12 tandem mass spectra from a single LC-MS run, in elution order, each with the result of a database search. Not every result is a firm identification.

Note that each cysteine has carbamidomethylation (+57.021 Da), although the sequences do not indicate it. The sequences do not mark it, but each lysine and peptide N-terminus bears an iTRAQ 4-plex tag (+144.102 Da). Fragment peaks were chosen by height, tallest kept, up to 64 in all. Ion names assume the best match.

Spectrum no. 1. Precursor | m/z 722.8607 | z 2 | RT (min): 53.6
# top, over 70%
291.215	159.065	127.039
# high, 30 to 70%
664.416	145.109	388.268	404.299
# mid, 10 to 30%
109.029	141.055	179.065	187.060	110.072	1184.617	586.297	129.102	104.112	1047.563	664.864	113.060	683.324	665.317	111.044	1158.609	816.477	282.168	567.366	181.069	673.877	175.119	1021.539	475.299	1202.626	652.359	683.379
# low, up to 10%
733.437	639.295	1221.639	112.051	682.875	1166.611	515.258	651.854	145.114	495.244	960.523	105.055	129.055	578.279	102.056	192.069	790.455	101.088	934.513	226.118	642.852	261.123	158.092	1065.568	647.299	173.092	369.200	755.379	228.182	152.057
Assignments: 291.215 is y1; 404.299 is y2; 567.366 is y3; 664.416 is y4; 282.168 is b1; 369.200 is b2; 733.437 is y5-98; 1065.568 is y9-98; 495.244 is b4-18; 683.324 is b6-98; 110.072 is H immonium; 145.109 is tag ion
Candidates:
- HSGSTS(+79.97)PYLK 85%
- HSGS(+79.97)TSPYLK 10%
Localization is not certain.
Formula: C55[13C]6H98N15[15N]2O21P; Matched intensity: 31%; Protein match: Serine/arginine repetitive matrix protein 2 (Srrm2, Q8BTI8); Organism: Mus musculus

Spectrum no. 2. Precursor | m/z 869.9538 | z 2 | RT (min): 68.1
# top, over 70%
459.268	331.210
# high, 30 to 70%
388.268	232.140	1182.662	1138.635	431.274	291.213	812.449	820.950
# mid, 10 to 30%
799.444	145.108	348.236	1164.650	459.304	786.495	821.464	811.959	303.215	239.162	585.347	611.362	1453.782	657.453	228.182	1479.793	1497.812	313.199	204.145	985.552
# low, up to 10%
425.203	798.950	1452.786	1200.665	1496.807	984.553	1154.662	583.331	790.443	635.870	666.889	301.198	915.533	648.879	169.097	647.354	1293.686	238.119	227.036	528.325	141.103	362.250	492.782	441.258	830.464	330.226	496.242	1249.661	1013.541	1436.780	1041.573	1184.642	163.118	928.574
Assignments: 291.213 is y1; 388.268 is y2; 657.453 is y4; 786.495 is y5; 915.533 is y6; 232.140 is b1; 331.210 is b2; 459.268 is b3; 984.553 is y7-98; 492.782 is y7-98(2+); 1182.662 is y9-98; 313.199 is b2-18; 441.258 is b3-18; 204.145 is a1; 303.215 is a2; 431.274 is a3; 145.108 is tag ion; 985.552 is y7-98 M+1
Candidates:
- SVQPTS(+79.97)EERIPK 95%
- SVQPT(+79.97)SEERIPK 5%
Localization is not certain.
Formula: C66[13C]6H124N19[15N]2O26P; Matched intensity: 52%; Protein match: Septin-9 (Septin9, Q80UG5); Organism: Mus musculus

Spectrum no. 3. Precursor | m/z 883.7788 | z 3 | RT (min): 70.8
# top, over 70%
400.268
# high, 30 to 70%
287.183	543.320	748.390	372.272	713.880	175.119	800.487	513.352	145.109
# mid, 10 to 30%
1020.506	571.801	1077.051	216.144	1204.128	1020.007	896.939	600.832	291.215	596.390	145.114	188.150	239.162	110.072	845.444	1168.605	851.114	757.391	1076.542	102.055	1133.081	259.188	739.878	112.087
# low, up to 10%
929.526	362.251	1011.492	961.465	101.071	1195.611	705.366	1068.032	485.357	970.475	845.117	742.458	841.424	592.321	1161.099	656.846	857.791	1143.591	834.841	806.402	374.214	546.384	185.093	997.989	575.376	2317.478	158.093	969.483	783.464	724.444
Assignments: 175.119 is y1; 575.376 is y3; 800.487 is y5; 929.526 is y6; 543.320 is y7(2+); 600.832 is y8(2+); 713.880 is y10(2+); 216.144 is b1; 287.183 is b2; 400.268 is b3; 513.352 is b4; 742.458 is b6; 158.093 is y1-17; 783.464 is y5-17; 592.321 is y8-17(2+); 656.846 is y9-17(2+); 705.366 is y10-17(2+); 748.390 is y11-98(2+); 841.424 is y13-98(2+); 969.483 is y15-98(2+); 1020.007 is y16-98(2+); 1076.542 is y17-98(2+); 1133.081 is y18-98(2+); 1168.605 is y19-98(2+); 596.390 is b5-18; 724.444 is b6-18; 188.150 is a1; 259.188 is a2; 372.272 is a3; 485.357 is a4; 851.114 is precursor-98(3+); 101.071 is Q immonium; 102.055 is E immonium; 112.087 is R-17 immonium; 145.109 is tag ion; 1020.506 is y16-98(2+) M+1; 1077.051 is y17-98(2+) M+1
Candidates:
- AALLTQQADS(+79.97)PEDREPQQKR 99%
Formula: C102[13C]6H182N33[15N]2O40P; Matched intensity: 75%; Protein match: Zinc phosphodiesterase ELAC protein 2 (Elac2, Q80Y81); Organism: Mus musculus

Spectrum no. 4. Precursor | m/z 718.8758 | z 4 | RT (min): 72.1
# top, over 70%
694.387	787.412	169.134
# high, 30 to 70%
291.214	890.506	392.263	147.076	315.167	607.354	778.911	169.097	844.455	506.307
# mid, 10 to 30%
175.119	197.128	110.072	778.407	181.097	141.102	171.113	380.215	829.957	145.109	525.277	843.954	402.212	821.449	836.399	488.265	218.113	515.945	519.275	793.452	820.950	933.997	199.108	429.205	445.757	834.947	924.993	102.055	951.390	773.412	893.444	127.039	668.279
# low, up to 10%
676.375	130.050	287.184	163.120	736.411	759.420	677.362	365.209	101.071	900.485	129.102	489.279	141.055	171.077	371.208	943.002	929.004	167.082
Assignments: 291.214 is y1; 392.263 is y2; 506.307 is y3; 607.354 is y4; 694.387 is y5; 793.452 is y6; 890.506 is y7; 445.757 is y7(2+); 429.205 is b5(2+); 836.399 is b13(2+); 489.279 is y3-17; 676.375 is y5-18; 677.362 is y5-17; 287.184 is b3-98(2+); 759.420 is b5-98; 380.215 is b5-98(2+); 787.412 is b13-98(2+); 843.954 is b14-98(2+); 943.002 is b16-98(2+); 101.071 is Q immonium; 145.109 is tag ion; 844.455 is b14-98(2+) M+1
Candidates:
- KSS(+79.97)ADSTSARPSQIPTPVSTNTK 55%
- KS(+79.97)SADSTSARPSQIPTPVSTNTK 40%
Localization is not certain.
Protein match: Adenomatous polyposis coli protein (Apc, Q61315); Organism: Mus musculus

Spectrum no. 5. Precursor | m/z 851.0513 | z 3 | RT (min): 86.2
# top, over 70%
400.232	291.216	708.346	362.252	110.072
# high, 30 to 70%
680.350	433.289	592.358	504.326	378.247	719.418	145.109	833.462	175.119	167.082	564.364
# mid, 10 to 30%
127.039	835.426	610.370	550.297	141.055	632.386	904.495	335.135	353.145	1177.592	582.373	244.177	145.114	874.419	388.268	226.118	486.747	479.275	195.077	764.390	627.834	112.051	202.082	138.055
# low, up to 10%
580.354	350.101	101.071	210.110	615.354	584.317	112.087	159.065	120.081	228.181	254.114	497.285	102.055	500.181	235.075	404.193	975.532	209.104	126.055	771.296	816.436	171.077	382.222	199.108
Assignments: 291.216 is y1; 362.252 is y2; 433.289 is y3; 504.326 is y4; 632.386 is y5; 719.418 is y6; 833.462 is y7; 904.495 is y8; 975.532 is y9; 1177.592 is y11; 244.177 is b1; 708.346 is b5; 615.354 is y5-17; 816.436 is y7-17; 400.232 is b3-98; 497.285 is b4-98; 610.370 is b5-98; 874.419 is b7-98; 680.350 is a5; 202.082 is int. NS; 235.075 is int. M(+15.99)S; 350.101 is int. M(+15.99)SD; 101.071 is Q immonium; 145.109 is tag ion
Candidates:
- VSS(+79.97)PLPS(+79.97)PSAM(+15.99)SDAANSQAAAK 85%
- VS(+79.97)SPLPS(+79.97)PSAM(+15.99)SDAANSQAAAK 10%
Localization is not certain.
Formula: C94[13C]6H169N27[15N]2O42P2S; Matched intensity: 54%; Protein match: Transcriptional repressor p66-beta (Gatad2b, Q8VHR5); Organism: Mus musculus

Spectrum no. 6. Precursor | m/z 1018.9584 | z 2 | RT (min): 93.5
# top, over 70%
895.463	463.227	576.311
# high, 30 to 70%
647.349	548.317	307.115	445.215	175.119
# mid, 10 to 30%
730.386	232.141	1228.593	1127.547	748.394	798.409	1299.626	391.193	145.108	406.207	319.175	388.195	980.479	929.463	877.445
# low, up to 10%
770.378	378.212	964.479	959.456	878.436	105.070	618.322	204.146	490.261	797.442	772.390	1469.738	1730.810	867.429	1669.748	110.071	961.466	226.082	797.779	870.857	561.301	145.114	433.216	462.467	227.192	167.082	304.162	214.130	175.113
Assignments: 175.119 is y1; 304.162 is y2; 391.193 is y3; 490.261 is y4; 561.301 is y5; 618.322 is y6; 959.456 is y9; 232.141 is b1; 319.175 is b2; 406.207 is b3; 463.227 is b4; 576.311 is b5; 647.349 is b6; 748.394 is b7; 798.409 is y8-64; 895.463 is y9-64; 388.195 is b3-18; 445.215 is b4-18; 730.386 is b7-18; 980.479 is b9-98; 204.146 is a1; 378.212 is a3; 548.317 is a5; 145.108 is tag ion
Candidates:
- SSSGLATYS(+79.97)PPM(+15.99)GAVSER 99%
Formula: C79[13C]3H134N22[15N]O33PS; Matched intensity: 74%; Protein match: Neurofibromin (Nf1, Q04690); Organism: Mus musculus

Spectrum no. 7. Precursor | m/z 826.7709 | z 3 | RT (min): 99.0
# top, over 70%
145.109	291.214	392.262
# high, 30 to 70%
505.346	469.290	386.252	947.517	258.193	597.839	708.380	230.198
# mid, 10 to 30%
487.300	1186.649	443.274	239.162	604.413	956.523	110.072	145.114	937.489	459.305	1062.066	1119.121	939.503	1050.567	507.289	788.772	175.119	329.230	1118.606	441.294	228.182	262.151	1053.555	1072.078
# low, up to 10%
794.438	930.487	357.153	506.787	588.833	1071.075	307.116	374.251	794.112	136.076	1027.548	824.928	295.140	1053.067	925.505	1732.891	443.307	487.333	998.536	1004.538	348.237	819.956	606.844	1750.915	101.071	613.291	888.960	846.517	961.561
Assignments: 291.214 is y1; 392.262 is y2; 505.346 is y3; 604.413 is y4; 846.517 is y6; 1186.649 is y9; 258.193 is b1; 329.230 is b2; 386.252 is b3; 487.300 is b4; 506.787 is b10(2+); 374.251 is y2-18; 487.333 is y3-18; 819.956 is y14-98(2+); 947.517 is y17-98(2+); 1062.066 is y20-98(2+); 469.290 is b4-18; 597.839 is b12-98(2+); 824.928 is b16-98(2+); 888.960 is b17-98(2+); 230.198 is a1; 459.305 is a4; 794.112 is precursor-98(3+); 357.153 is int. NNQ; 101.071 is Q immonium; 145.109 is tag ion
Candidates:
- IAGTPGTGGRLS(+79.97)PENNQVLTK 99%
Formula: C97[13C]6H177N30[15N]2O36P; Matched intensity: 65%; Protein match: Transcription initiation factor TFIID subunit 12 (Taf12, Q8VE65); Organism: Mus musculus

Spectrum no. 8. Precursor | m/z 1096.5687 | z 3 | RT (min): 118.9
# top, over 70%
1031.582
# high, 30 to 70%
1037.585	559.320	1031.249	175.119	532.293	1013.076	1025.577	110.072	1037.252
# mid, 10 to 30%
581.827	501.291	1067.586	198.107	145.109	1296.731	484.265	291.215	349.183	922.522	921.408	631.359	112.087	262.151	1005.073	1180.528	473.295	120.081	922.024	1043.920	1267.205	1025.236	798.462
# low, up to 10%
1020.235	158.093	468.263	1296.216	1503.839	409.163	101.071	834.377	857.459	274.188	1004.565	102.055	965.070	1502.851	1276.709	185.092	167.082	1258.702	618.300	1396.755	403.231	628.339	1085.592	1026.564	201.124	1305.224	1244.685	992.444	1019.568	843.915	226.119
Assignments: 175.119 is y1; 262.151 is y2; 349.183 is y3; 559.320 is y5; 501.291 is b3; 798.462 is b6; 468.263 is b7(2+); 532.293 is b8(2+); 581.827 is b9(2+); 631.359 is b10(2+); 1502.851 is b12; 922.024 is b15(2+); 158.093 is y1-17; 628.339 is y6-98; 1067.586 is y10-98; 484.265 is b3-17; 1244.685 is b10-17; 1013.076 is b17-98(2+); 473.295 is a3; 167.082 is int. PS-18; 185.092 is int. PS; 201.124 is int. SL; 226.119 is int. QP; 101.071 is Q immonium; 102.055 is E immonium; 110.072 is H immonium; 112.087 is R-17 immonium; 145.109 is tag ion; 922.522 is b15(2+) M+1
Candidates:
- RAEPSLHQVVLQPSRLS(+79.97)PLTQS(+79.97)PLSSR 95%
Formula: C133[13C]3H233N42[15N]O47P2; Matched intensity: 48%; Protein match: Protein turtle homolog B (Igsf9b, E9PZ19); Organism: Mus musculus

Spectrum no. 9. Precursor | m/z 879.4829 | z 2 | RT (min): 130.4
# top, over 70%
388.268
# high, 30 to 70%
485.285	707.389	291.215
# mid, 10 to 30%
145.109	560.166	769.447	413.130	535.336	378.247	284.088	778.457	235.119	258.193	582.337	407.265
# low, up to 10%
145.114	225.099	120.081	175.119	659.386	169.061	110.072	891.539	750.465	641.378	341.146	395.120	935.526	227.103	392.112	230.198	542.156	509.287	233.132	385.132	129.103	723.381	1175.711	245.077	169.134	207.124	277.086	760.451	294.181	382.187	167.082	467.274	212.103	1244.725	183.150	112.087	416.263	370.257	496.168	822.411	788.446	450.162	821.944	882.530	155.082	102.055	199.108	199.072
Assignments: 291.215 is y1; 388.268 is y2; 535.336 is y3; 769.447 is y5; 882.530 is y6; 1175.711 is y9; 258.193 is b1; 416.263 is b3; 370.257 is y2-18; 1244.725 is y10-98; 485.285 is b4-98; 582.337 is b5-98; 778.457 is b7-98; 891.539 is b8-98; 230.198 is a1; 207.124 is int. PH-28; 235.119 is int. PH; 294.181 is int. PPV; 382.187 is int. PHF; 407.265 is int. PPVL; 641.378 is int. PPVLPH; 110.072 is H immonium; 120.081 is F immonium; 145.109 is tag ion
Candidates:
- LTGS(+79.97)PPVLPHFPK 99%
Formula: C75[13C]6H129N18[15N]2O21P; Matched intensity: 56%; Protein match: GRB2-associated and regulator of MAPK protein 2 (Garem2, Q6PAJ3); Organism: Mus musculus

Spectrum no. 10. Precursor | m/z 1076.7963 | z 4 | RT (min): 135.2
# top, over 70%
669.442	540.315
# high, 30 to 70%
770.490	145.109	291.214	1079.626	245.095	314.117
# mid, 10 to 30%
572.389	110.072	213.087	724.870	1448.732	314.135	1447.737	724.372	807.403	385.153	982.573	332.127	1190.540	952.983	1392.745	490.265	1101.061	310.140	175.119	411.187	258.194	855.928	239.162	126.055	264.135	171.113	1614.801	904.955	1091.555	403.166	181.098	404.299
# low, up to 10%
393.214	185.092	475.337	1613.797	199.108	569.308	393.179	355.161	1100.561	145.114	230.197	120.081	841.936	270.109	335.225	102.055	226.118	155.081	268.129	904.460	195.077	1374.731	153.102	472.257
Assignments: 291.214 is y1; 404.299 is y2; 475.337 is y3; 572.389 is y4; 669.442 is y5; 335.225 is y5(2+); 770.490 is y6; 982.573 is y8; 1079.626 is y9; 540.315 is y9(2+); 1392.745 is y12; 258.194 is b1; 1447.737 is b12; 724.372 is b12(2+); 1374.731 is y12-18; 1613.797 is b14-98; 807.403 is b14-98(2+); 855.928 is b15-98(2+); 904.460 is b16-98(2+); 952.983 is b17-98(2+); 1100.561 is b20-98(2+); 230.197 is a1; 171.113 is int. PT-28; 181.098 is int. PT-18; 185.092 is int. PS; 199.108 is int. PT; 213.087 is int. DP; 226.118 is int. PQ; 245.095 is int. PM(+15.99); 270.109 is int. GDP; 310.140 is int. PPD; 314.117 is int. PM(+15.99)S-18; 314.135 is int. SPE; 332.127 is int. PM(+15.99)S; 355.161 is int. PQE; 393.214 is int. PPPT; 403.166 is int. PM(+15.99)SA; 411.187 is int. PSPE; 490.265 is int. PPPPT; 102.055 is E immonium; 145.109 is tag ion; 724.870 is b12(2+) M+1; 904.955 is b16-98(2+) M+1; 1101.061 is b20-98(2+) M+1; 1448.732 is b12 M+1; 1614.801 is b14-98 M+1
Candidates:
- IPQEPRPSPEGDPS(+79.97)PPPPPTPM(+15.99)SALVPDTPPDTPPALK 90%
Formula: C184[13C]6H300N45[15N]2O62PS; Matched intensity: 82%; Protein match: MAP7 domain-containing protein 1 (Map7d1, A2AJI0); Organism: Mus musculus

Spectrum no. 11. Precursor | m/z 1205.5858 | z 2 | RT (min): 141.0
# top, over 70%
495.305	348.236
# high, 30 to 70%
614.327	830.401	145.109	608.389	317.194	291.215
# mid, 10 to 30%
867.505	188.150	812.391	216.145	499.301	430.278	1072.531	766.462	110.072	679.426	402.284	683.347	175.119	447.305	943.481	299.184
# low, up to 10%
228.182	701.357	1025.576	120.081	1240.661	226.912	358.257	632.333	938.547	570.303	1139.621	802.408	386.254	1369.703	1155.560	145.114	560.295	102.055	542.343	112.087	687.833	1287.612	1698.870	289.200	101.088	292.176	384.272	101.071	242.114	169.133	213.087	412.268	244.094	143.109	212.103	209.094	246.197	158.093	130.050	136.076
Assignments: 291.215 is y1; 348.236 is y2; 495.305 is y3; 608.389 is y4; 679.426 is y5; 766.462 is y6; 867.505 is y7; 938.547 is y8; 1025.576 is y9; 1139.621 is y10; 1240.661 is y11; 1369.703 is y12; 1698.870 is y15; 216.145 is b1; 317.194 is b2; 430.278 is b3; 299.184 is b2-18; 412.268 is b3-18; 499.301 is b4-98; 614.327 is b5-98; 701.357 is b6-98; 830.401 is b7-98; 943.481 is b8-98; 1072.531 is b9-98; 1287.612 is b11-98; 188.150 is a1; 289.200 is a2; 402.284 is a3; 102.055 is E immonium; 120.081 is F immonium; 145.109 is tag ion
Candidates:
- ATLS(+79.97)DSEIETNSATSAIFGK 60%
- ATLSDS(+79.97)EIETNSATSAIFGK 35%
Localization is not certain.
Protein match: MAP kinase-activating death domain protein (Madd, Q80U28); Organism: Mus musculus

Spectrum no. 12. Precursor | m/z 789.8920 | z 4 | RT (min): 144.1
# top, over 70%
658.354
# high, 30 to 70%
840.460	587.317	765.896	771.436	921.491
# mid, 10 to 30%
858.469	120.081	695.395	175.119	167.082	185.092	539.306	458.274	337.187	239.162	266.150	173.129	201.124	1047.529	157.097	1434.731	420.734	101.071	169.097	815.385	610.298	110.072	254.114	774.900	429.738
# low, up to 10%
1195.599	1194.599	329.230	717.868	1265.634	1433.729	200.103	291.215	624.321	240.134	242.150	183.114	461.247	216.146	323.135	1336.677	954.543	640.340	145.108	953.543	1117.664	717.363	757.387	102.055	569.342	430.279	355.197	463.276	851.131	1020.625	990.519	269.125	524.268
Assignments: 175.119 is y1; 539.306 is y5; 695.395 is y7; 921.491 is y9; 461.247 is y9(2+); 216.146 is b1; 329.230 is b2; 458.274 is b3; 587.317 is b4; 658.354 is b5; 771.436 is b6; 858.469 is b7; 990.519 is y10-98; 1047.529 is y11-98; 524.268 is y11-98(2+); 1194.599 is y12-98; 1265.634 is y13-98; 1336.677 is y14-98; 1433.729 is y15-98; 717.363 is y15-98(2+); 765.896 is y16-98(2+); 640.340 is b5-18; 840.460 is b7-18; 953.543 is b8-18; 430.279 is a3; 157.097 is int. GV; 167.082 is int. SP-18; 169.097 is int. PA; 173.129 is int. LS-28; 183.114 is int. LS-18; 185.092 is int. SP; 200.103 is int. QA; 201.124 is int. LS; 240.134 is int. PAA; 242.150 is int. IQ; 266.150 is int. PPA; 337.187 is int. PPAA; 101.071 is Q immonium; 102.055 is E immonium; 110.072 is H immonium; 120.081 is F immonium; 145.108 is tag ion; 954.543 is b8-18 M+1; 1195.599 is y12-98 M+1; 1434.731 is y15-98 M+1
Candidates:
- ALEEALSIQASPSSPPAAFGS(+79.97)PEGVGGHLR 99%
Formula: C132[13C]3H215N37[15N]O47P; Matched intensity: 85%; Protein match: TNFAIP3-interacting protein 1 (Tnip1, Q9WUU8); Organism: Mus musculus

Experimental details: Source species: Mus musculus. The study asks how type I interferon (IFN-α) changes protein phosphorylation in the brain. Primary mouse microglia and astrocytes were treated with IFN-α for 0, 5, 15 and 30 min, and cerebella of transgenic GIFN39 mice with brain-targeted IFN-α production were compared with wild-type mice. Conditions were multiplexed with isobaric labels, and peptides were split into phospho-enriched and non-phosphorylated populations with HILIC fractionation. Experimental condition: material: primary astrocytes; extract: singly phosphorylated peptides; fraction: 2. Protease used: trypsin. Which instrument? Q Exactive.